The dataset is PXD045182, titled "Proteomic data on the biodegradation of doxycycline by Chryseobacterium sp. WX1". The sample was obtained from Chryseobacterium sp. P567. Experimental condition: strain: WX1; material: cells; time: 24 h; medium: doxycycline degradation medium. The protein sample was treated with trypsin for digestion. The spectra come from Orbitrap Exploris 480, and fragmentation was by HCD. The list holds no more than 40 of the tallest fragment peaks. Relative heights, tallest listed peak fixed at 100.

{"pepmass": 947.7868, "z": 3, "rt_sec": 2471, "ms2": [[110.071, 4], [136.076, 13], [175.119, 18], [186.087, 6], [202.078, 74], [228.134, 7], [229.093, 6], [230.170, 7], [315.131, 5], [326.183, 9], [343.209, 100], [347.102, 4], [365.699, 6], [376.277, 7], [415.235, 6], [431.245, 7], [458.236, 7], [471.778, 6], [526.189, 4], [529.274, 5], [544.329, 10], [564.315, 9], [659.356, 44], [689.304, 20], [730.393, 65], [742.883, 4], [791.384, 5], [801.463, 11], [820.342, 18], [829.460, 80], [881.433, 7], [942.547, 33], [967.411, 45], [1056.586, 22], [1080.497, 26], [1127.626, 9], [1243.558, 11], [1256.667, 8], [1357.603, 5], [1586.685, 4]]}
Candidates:
* [TMT6plex]-NSIDAVLNAENNNYIFMC[Carbamidomethyl]ADPAR	0.99
Mods: a TMT 6/10/11-plex tag on the N-terminus and carbamidomethylation on C18
Chemical formula: C118[13C]4H190N33[15N]O40S2
Calculated mass: 2840.3425 Da
Precursor mass error: -1.4 ppm
Matched intensity: 81%
Cleavages seen: 19 of 22
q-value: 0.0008
Stretches of unproven order: N1-S2, P21-A22
What each peak is: 136.076 is imm. Y, 175.119 is y1, 186.087 is internal NA, 228.134 is internal LN, 229.093 is internal NN, 230.170 is tag ion, 315.131 is internal NAE, 326.183 is y3-NH3, 343.209 is y3, 347.102 is internal C[Carbamidomethyl]AD, 431.245 is b2, 458.236 is y4, 529.274 is y5, 544.329 is b3, 659.356 is b4, 689.304 is y6, 730.393 is b5, 801.463 is a6, 820.342 is y7, 829.460 is b6, 942.547 is b7, 967.411 is y8, 1056.586 is b8, 1080.497 is y9, 1127.626 is b9, 1243.558 is y10, 1256.667 is b10, 1357.603 is y11